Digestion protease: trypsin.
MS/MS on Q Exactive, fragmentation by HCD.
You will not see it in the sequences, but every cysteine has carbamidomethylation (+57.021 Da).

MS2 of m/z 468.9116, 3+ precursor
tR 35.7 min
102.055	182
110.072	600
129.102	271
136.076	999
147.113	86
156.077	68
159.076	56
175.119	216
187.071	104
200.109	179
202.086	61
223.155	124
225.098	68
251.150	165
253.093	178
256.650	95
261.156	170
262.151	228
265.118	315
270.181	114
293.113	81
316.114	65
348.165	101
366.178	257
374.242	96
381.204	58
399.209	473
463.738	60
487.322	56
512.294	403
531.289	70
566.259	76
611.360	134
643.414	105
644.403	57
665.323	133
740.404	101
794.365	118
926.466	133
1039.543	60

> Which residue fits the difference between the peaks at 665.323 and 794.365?
Between the peaks lies a gap of 129.042, matching glutamate (E), for which the residue mass is 129.043.

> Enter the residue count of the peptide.
Peptide length = 12 residues.

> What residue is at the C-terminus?
Arginine, i.e. R.

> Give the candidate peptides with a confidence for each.
LDHLGEEVLHSR (confidence 99%)

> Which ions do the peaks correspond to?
{"175.119": "y1", "262.151": "y2", "399.209": "y3", "200.109": "y3++", "512.294": "y4", "256.650": "y4++", "611.360": "y5", "740.404": "y6", "926.466": "y8", "463.738": "y8++", "1039.543": "y9", "366.178": "b3", "665.323": "b6", "794.365": "b7", "381.204": "y3-H2O", "348.165": "b3-H2O", "159.076": "GE-CO internal", "187.071": "GE internal", "223.155": "HL-CO internal", "225.098": "HS internal", "251.150": "HL internal", "253.093": "DH internal", "316.114": "GEE internal", "102.055": "immonium E", "110.072": "immonium H"}

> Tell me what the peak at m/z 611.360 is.
The peak at m/z 611.360 is assigned to y5, which represents the last 5 residues (VLHSR), charge 1+.

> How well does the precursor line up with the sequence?
The m/z should be 468.9125 in theory, so the error is -2.0 ppm.

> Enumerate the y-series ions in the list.
y1, y2, y3, y4, y5, y6, y8 and y9.